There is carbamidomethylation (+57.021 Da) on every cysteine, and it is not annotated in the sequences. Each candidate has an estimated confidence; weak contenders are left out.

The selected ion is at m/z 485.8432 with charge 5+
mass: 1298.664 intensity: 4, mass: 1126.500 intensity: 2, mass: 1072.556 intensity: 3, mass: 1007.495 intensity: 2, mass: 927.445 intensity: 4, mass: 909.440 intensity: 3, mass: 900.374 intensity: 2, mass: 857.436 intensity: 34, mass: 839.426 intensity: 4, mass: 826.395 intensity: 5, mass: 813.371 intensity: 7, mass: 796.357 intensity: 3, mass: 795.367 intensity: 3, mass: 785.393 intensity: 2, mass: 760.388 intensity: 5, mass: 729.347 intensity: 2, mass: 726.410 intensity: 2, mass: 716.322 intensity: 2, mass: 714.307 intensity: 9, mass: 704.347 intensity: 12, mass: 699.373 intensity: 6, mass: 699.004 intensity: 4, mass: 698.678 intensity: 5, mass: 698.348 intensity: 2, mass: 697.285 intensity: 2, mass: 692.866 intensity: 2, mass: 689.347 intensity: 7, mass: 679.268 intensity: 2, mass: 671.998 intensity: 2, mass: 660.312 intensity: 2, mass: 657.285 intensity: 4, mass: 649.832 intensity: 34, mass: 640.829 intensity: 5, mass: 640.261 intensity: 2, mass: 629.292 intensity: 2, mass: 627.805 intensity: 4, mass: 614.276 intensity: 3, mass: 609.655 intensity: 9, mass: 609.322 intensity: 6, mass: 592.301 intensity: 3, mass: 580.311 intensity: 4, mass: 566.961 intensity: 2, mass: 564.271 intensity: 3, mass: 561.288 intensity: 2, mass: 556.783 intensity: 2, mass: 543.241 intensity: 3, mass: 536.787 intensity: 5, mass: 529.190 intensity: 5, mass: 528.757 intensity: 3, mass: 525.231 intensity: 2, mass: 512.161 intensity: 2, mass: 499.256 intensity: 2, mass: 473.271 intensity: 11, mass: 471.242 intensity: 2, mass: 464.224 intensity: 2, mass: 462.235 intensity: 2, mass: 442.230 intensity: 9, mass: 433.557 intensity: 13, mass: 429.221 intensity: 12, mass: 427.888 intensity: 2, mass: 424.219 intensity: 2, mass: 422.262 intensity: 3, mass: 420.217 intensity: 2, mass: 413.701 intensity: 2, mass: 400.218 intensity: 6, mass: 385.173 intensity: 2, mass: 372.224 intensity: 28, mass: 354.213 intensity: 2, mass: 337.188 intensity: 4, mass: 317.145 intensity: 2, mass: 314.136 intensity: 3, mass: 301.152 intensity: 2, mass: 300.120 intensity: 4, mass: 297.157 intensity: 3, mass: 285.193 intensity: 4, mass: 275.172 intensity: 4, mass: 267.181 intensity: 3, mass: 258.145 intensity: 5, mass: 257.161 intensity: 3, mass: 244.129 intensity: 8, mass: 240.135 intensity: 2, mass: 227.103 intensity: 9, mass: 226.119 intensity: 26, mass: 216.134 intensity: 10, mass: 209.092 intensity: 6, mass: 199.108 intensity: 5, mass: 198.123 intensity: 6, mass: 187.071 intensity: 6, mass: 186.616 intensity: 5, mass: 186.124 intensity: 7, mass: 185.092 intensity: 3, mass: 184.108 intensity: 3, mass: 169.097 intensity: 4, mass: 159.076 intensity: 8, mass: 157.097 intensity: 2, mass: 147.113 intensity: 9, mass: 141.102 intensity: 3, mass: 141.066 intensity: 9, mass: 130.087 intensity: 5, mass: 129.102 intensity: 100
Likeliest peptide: ADKPSDNDGKVPESKPASETPQK (near certain, 99%)
Chemical formula: C101H165N29O40 | Error: +1.1 ppm | Bonds covered: 17 of 22 | Termini: one end was not made by the enzyme
Annotated peaks: y(1)-H2O at 129.102, y(1)-NH3 at 130.087, int(PA-CO) at 141.102, y(1) at 147.113, int(PS-CO) at 157.097, a(2) at 159.076, int(PA) at 169.097, int(PS) at 185.092, int(GK) at 186.124, y(3)++ at 186.616, b(2) at 187.071, int(PQ-CO) at 198.123, int(TP) at 199.108, int(PE-H2O) at 209.092, int(SK) at 216.134, int(PQ) at 226.119, int(PE) at 227.103, int(DK) at 244.129, y(2)-H2O at 257.161, y(2)-NH3 at 258.145, y(2) at 275.172, int(GKV) at 285.193, b(3)-H2O at 297.157, int(PSD) at 300.120, int(DGK) at 301.152, int(PES) at 314.136, y(3)-H2O at 354.213, y(3) at 372.224, int(PASE) at 385.173, int(DGKV) at 400.218, y(8)-H2O++ at 420.217, y(8)++ at 429.221, y(12)+++ at 433.557, int(PESK) at 442.230, y(4) at 473.271, b(5) at 499.256, int(PSDND) at 529.190, y(10)++ at 536.787, b(11)++ at 564.271, y(11)-H2O++ at 592.301, b(6) at 614.276, y(12)-H2O++ at 640.829, y(12)++ at 649.832, y(19)+++ at 671.998, y(6) at 689.347, y(13)++ at 699.373, y(20)+++ at 704.347, y(7) at 760.388, y(22)+++ at 785.393, y(8)-H2O at 839.426, y(8) at 857.436, b(9) at 900.374, y(19)++ at 1007.495, y(10) at 1072.556, y(12) at 1298.664

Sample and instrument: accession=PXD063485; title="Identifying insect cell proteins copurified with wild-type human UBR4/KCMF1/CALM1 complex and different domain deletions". The analysed material came from Trichoplusia ni. Sample details: strain: High Five cells; material: purified recombinant human UBR4/KCMF1/CALM1 complex with copurified insect proteins; extract: HisTrap affinity and size-exclusion purification. Protease used: trypsin. The mass spectrometer used was Orbitrap Exploris 480, with HCD as the fragmentation method.